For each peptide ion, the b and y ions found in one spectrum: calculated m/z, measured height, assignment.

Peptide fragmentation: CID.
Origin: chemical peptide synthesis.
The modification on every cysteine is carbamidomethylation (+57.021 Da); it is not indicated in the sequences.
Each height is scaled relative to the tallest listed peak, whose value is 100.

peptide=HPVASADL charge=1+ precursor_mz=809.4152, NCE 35
- 235.119 : 13 b2
- 247.129 : 3 y2
- 334.187 : 11 b3
- 405.198 : 21 y4
- 476.235 : 6 y5
- 492.257 : 7 b5
- 563.294 : 26 b6
- 575.304 : 69 y6
- 672.356 : 100 y7
- 678.321 : 61 b7

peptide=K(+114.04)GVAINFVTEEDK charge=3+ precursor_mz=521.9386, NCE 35
- 262.140 : 6 y2
- 292.182 : 1 b5²⁺
- 311.140 : 5 y5²⁺
- 349.203 : 10 b6²⁺
- 360.674 : 18 y6²⁺
- 391.182 : 4 y3
- 399.235 : 4 b3
- 422.737 : 38 b7²⁺
- 434.208 : 10 y7²⁺
- 470.272 : 6 b4
- 472.272 : 51 b8²⁺
- 491.230 : 9 y8²⁺
- 583.356 : 19 b5
- 587.317 : 4 b10²⁺
- 621.273 : 100 y5
- 651.838 : 2 b11²⁺
- 697.399 : 18 b6
- 709.352 : 6 b12²⁺
- 720.341 : 34 y6
- 844.468 : 14 b7
- 867.409 : 11 y7
- 943.536 : 1 b8

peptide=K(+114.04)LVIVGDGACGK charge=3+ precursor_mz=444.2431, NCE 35
- 147.113 : 5 y1
- 182.586 : 12 y3²⁺
- 204.134 : 6 y2
- 228.152 : 5 b3²⁺
- 246.615 : 10 y5²⁺
- 284.694 : 9 b4²⁺
- 304.129 : 21 y6²⁺
- 332.640 : 69 y7²⁺
- 334.229 : 75 b5²⁺
- 356.229 : 11 b2
- 362.739 : 42 b6²⁺
- 364.165 : 39 y3
- 382.174 : 36 y8²⁺
- 420.253 : 48 b7²⁺
- 435.202 : 82 y4
- 438.716 : 4 y9²⁺
- 455.298 : 19 b3
- 484.282 : 10 b9²⁺
- 488.250 : 8 y10²⁺
- 492.223 : 100 y5
- 544.792 : 7 y11²⁺
- 564.298 : 12 b10²⁺
- 568.382 : 85 b4
- 592.808 : 6 b11²⁺
- 607.250 : 27 y6
- 664.272 : 65 y7
- 667.450 : 55 b5
- 724.472 : 12 b6
- 763.340 : 3 y8
- 839.499 : 2 b7
- 876.424 : 2 y9

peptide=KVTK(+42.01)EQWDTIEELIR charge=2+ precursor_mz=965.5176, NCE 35
- 288.203 : 2 y2
- 329.218 : 2 b3
- 401.287 : 25 y3
- 437.256 : 2 y7²⁺
- 471.756 : 2 b7²⁺
- 499.324 : 6 b4
- 529.269 : 5 b8²⁺
- 530.330 : 24 y4
- 587.809 : 1 y9²⁺
- 628.366 : 14 b5
- 659.372 : 38 y5
- 700.856 : 3 b11²⁺
- 716.359 : 2 y11²⁺
- 756.425 : 15 b6
- 765.378 : 3 b12²⁺
- 772.456 : 19 y6
- 801.412 : 4 y12²⁺
- 821.920 : 1 b13²⁺
- 851.936 : 9 y13²⁺
- 873.504 : 100 y7
- 901.470 : 8 y14²⁺
- 942.504 : 25 b7
- 988.531 : 71 y8
- 1057.531 : 60 b8
- 1158.579 : 7 b9
- 1174.610 : 96 y9
- 1271.663 : 17 b10
- 1302.669 : 86 y10
- 1400.706 : 18 b11
- 1431.711 : 67 y11
- 1529.748 : 12 b12
- 1601.817 : 21 y12
- 1642.832 : 7 b13
- 1702.865 : 28 y13
- 1755.916 : 18 b14
- 1801.933 : 8 y14

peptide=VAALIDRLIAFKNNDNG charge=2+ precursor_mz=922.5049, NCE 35
- 355.234 : 7 b4
- 426.769 : 2 b8²⁺
- 440.201 : 2 y8²⁺
- 468.318 : 3 b5
- 483.311 : 1 b9²⁺
- 533.195 : 11 y5
- 553.285 : 1 y10²⁺
- 583.345 : 7 b6
- 592.364 : 4 b11²⁺
- 631.336 : 6 y11²⁺
- 656.411 : 4 b12²⁺
- 661.290 : 40 y6
- 688.849 : 4 y12²⁺
- 713.432 : 11 b13²⁺
- 739.446 : 7 b7
- 745.392 : 5 y13²⁺
- 770.454 : 11 b14²⁺
- 801.934 : 9 y14²⁺
- 808.358 : 43 y7
- 827.967 : 96 b15²⁺
- 837.452 : 17 y15²⁺
- 852.530 : 17 b8
- 872.971 : 10 y16²⁺
- 879.396 : 61 y8
- 884.989 : 32 b16²⁺
- 965.614 : 100 b9
- 992.480 : 8 y9
- 1036.651 : 79 b10
- 1105.564 : 3 y10
- 1183.720 : 80 b11
- 1261.665 : 26 y11
- 1311.815 : 53 b12
- 1376.692 : 8 y12
- 1425.858 : 3 b13
- 1489.776 : 3 y13

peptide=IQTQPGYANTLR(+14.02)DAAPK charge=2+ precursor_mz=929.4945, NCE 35
- 315.203 : 3 y3
- 343.198 : 5 b3
- 386.240 : 14 y4
- 471.256 : 4 b4
- 500.283 : 2 y9²⁺
- 501.267 : 2 y5
- 568.309 : 1 b5
- 645.844 : 2 y12²⁺
- 671.383 : 5 y6
- 694.370 : 41 y13²⁺
- 736.878 : 1 b13²⁺
- 758.399 : 7 y14²⁺
- 772.397 : 2 b14²⁺
- 784.468 : 4 y7
- 788.394 : 5 b7
- 807.915 : 8 b15²⁺
- 808.923 : 49 y15²⁺
- 856.442 : 2 b16²⁺
- 859.431 : 5 b8
- 872.952 : 10 y16²⁺
- 885.515 : 9 y8
- 999.558 : 11 y9
- 1070.595 : 19 y10
- 1074.521 : 1 b10
- 1187.605 : 1 b11
- 1233.659 : 6 y11
- 1290.680 : 8 y12
- 1357.722 : 3 b12
- 1387.733 : 100 y13
- 1472.749 : 33 b13
- 1515.791 : 4 y14
- 1543.786 : 8 b14
- 1614.823 : 62 b15
- 1616.839 : 11 y15

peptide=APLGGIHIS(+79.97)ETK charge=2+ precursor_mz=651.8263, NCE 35
- 248.160 : 33 y2
- 282.181 : 10 b3
- 323.687 : 3 b7²⁺
- 339.203 : 8 b4
- 377.203 : 4 y3
- 380.229 : 4 b8²⁺
- 396.224 : 2 b5
- 454.218 : 3 y7²⁺
- 482.729 : 3 y8²⁺
- 509.308 : 33 b6
- 511.239 : 100 y9²⁺
- 528.250 : 18 b10²⁺
- 544.201 : 23 y4
- 567.781 : 55 y10²⁺
- 578.774 : 50 b11²⁺
- 616.308 : 12 y11²⁺
- 759.451 : 30 b8
- 794.344 : 25 y6
- 907.428 : 2 y7
- 964.450 : 3 y8
- 1021.471 : 23 y9
- 1055.492 : 13 b10
- 1134.555 : 5 y10
- 1156.540 : 10 b11

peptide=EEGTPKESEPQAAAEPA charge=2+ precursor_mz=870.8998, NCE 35
- 316.150 : 32 y3
- 387.187 : 4 y4
- 417.162 : 2 b4
- 458.225 : 2 y5
- 529.262 : 2 y6
- 642.309 : 6 b6
- 662.823 : 9 y13²⁺
- 677.810 : 11 b13²⁺
- 713.346 : 32 y14²⁺
- 741.857 : 2 y15²⁺
- 754.373 : 25 y8
- 771.352 : 3 b7
- 777.850 : 100 b15²⁺
- 826.376 : 5 b16²⁺
- 858.384 : 9 b8
- 883.416 : 13 y9
- 970.448 : 4 y10
- 987.427 : 29 b9
- 1084.479 : 2 b10
- 1099.490 : 1 y11
- 1212.538 : 5 b11
- 1283.575 : 9 b12
- 1324.638 : 9 y13
- 1354.612 : 13 b13
- 1425.649 : 78 b14
- 1554.692 : 49 b15

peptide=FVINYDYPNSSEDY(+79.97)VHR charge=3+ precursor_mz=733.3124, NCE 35
- 247.144 : 9 b2
- 312.178 : 1 y2
- 360.228 : 3 b3
- 411.246 : 1 y3
- 474.271 : 4 b4
- 493.192 : 1 y7²⁺
- 593.730 : 2 y9²⁺
- 637.334 : 5 b5
- 642.256 : 16 y10²⁺
- 654.276 : 3 y4
- 723.788 : 35 y11²⁺
- 752.361 : 1 b6
- 769.303 : 2 y5
- 781.301 : 36 y12²⁺
- 862.833 : 30 y13²⁺
- 898.345 : 2 y6
- 915.425 : 3 b7
- 919.854 : 56 y14²⁺
- 976.397 : 100 y15²⁺
- 985.378 : 2 y7
- 1012.477 : 1 b8
- 1025.931 : 3 y16²⁺
- 1283.505 : 3 y10

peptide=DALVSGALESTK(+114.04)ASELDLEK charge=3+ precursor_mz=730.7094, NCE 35
- 300.155 : 21 b3
- 389.239 : 2 y3
- 399.224 : 17 b4
- 452.735 : 1 y8²⁺
- 486.256 : 7 b5
- 504.266 : 5 y4
- 543.277 : 2 b6
- 573.804 : 6 y9²⁺
- 614.314 : 5 b7
- 617.350 : 7 y5
- 624.328 : 3 y10²⁺
- 643.833 : 7 b12²⁺
- 667.844 : 9 y11²⁺
- 679.352 : 11 b13²⁺
- 722.868 : 4 b14²⁺
- 746.393 : 5 y6
- 787.389 : 2 b15²⁺
- 788.907 : 6 y13²⁺
- 824.425 : 4 y14²⁺
- 833.425 : 8 y7
- 843.931 : 2 b16²⁺
- 852.936 : 27 y15²⁺
- 856.441 : 5 b9
- 896.452 : 100 y16²⁺
- 901.444 : 3 b17²⁺
- 904.462 : 14 y8
- 943.473 : 2 b10
- 945.986 : 66 y17²⁺
- 957.986 : 6 b18²⁺
- 1002.528 : 27 y18²⁺
- 1022.508 : 4 b19²⁺

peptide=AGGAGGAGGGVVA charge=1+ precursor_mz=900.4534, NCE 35
- 442.204 : 2 b7
- 459.256 : 2 y6
- 499.226 : 1 b8
- 530.293 : 1 y7
- 556.247 : 2 b9
- 587.315 : 2 y8
- 613.269 : 4 b10
- 644.336 : 6 y9
- 712.337 : 51 b11
- 715.373 : 2 y10
- 772.395 : 7 y11
- 811.406 : 100 b12
- 829.416 : 1 y12